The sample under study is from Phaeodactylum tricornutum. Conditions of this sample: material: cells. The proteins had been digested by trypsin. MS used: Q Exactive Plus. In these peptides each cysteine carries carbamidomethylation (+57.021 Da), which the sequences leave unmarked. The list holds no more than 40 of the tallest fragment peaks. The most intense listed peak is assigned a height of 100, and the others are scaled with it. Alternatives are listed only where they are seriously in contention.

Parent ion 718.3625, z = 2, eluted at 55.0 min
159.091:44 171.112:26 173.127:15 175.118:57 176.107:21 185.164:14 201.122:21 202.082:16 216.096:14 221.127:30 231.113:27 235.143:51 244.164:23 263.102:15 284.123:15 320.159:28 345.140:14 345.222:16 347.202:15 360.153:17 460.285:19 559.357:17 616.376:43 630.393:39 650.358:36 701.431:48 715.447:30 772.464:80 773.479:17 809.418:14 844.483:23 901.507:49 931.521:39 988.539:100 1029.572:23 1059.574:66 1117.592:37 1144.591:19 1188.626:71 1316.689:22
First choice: GSFDQEAAAVLTAR
Confidence: 99%
Other candidates: none found
Cleavages seen: 10 of 13 | Protein: Protein transport protein SEC23 (Sec23, B7FP49) | Protein's organism: Phaeodactylum tricornutum | Measured neutral mass: 1434.710 Da | Termini: one end was not made by the enzyme | Order not fixed by the main ion series: G1-F3, T12-A13
Interpreted peaks:
772.464: y8
175.118: y1
901.507: y9
701.431: y7
630.393: y6
1029.572: y10
460.285: y4
1144.591: y11
559.357: y5
347.202: y3